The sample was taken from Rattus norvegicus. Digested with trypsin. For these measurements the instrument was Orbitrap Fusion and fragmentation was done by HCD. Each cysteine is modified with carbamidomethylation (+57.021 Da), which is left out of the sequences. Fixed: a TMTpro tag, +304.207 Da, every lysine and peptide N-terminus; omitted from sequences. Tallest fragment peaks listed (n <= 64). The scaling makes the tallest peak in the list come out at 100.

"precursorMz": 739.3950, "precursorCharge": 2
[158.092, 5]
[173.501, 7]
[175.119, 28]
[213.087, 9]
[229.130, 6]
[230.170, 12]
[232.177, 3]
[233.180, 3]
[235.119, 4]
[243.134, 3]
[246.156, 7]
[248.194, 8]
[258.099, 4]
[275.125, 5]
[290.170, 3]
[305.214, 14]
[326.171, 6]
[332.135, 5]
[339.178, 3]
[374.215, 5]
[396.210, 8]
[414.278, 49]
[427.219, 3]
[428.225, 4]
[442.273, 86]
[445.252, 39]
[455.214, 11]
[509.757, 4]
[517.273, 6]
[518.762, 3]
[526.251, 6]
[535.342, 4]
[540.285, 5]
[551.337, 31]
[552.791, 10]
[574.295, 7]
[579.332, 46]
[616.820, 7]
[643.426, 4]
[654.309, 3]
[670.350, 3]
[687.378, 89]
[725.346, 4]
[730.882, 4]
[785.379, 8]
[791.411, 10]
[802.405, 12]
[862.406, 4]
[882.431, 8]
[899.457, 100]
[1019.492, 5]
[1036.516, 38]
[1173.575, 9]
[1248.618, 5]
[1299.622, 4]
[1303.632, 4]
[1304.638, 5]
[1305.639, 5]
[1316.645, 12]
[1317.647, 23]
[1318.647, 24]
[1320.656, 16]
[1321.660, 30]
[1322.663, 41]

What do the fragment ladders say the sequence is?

The precursor at m/z 739.3950, charge 2+, has a neutral mass of 1476.775 Da.

The y series goes from the C-terminus, and its starting value is water plus a proton (19.018):
y1 175.119: +156.101 = R
y2 246.156: +71.037 = A
y3 374.215: +128.059 = Q
y4 445.252: +71.037 = A
y5 574.295: +129.043 = E
y6 687.378: +113.083 = L/I
y7 802.405: +115.027 = D
y8 899.457: +97.052 = P
y9 1036.516: +137.059 = H
Spacing between the final y ion and MH+: 441.27 = H with the terminal +304.21

Start at 1.007 (a proton) and follow the b series from the N-terminus:
b1 442.273: +441.266 = H with the terminal +304.21
b2 579.332: +137.059 = H
b4 791.411: +212.079 = a gap that could be D + P

matched_peptide = HHPDLEAQAR; calculated_mass = 1476.776 Da. The masses do not tell L from I, so that choice is not read from the ladders.

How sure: near certain
Matched peaks: 158.092 = y1-NH3, 175.119 = y1, 213.087 = int. PD, 229.130 = y2-NH3, 235.119 = int. HP, 243.134 = int. LE, 246.156 = y2, 305.214 = tag ion, 326.171 = int. PDL, 374.215 = y3, 414.278 = a1, 428.225 = y4-NH3, 442.273 = b1, 445.252 = y4, 455.214 = int. PDLE, 509.757 = y9-H2O 2+, 517.273 = b6 2+, 518.762 = y9 2+, 526.251 = int. PDLEA, 551.337 = a2, 552.791 = b7 2+, 574.295 = y5, 579.332 = b2, 616.820 = b8 2+, 654.309 = int. PDLEAQ, 670.350 = y6-NH3, 687.378 = y6, 730.882 = p-NH3 2+, 785.379 = y7-NH3, 791.411 = b4, 802.405 = y7, 882.431 = y8-NH3, 899.457 = y8, 1019.492 = y9-NH3, 1036.516 = y9